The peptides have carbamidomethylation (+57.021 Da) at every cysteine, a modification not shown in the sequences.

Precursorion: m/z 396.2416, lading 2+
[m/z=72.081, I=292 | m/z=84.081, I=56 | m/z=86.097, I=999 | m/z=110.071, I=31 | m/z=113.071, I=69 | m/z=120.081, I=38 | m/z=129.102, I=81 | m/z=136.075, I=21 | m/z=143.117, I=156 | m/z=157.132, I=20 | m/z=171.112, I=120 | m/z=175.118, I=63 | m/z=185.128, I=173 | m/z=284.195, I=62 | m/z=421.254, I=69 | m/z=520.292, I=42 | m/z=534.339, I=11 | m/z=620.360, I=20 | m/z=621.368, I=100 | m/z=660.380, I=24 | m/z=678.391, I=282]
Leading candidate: LGSLVFR, probability 50%; else IGSLVFR, probability 50%
The sequence fits with Ile and with Leu.
Precursor neutral mass: 790.469 Da
Peak annotations (top candidate):
- 72.081: immonium V
- 86.097: immonium L/I
- 120.081: immonium F
- 143.117: a(2)
- 171.112: b(2)
- 175.118: y(1)
- 421.254: y(3)
- 534.339: y(4)
- 621.368: y(5)
- 660.380: y(6)-H2O
- 678.391: y(6)

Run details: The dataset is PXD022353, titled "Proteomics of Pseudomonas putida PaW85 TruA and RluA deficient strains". Taxonomy: Pseudomonas putida KT2440. The sample: strain: PaW85 (KT2440 isogenic); material: whole cells; genotype: rluA deletion; medium: M9 glucose + casamino acids; time: mid-log phase. Proteolysis was carried out with trypsin. MS/MS acquired on LTQ Orbitrap XL.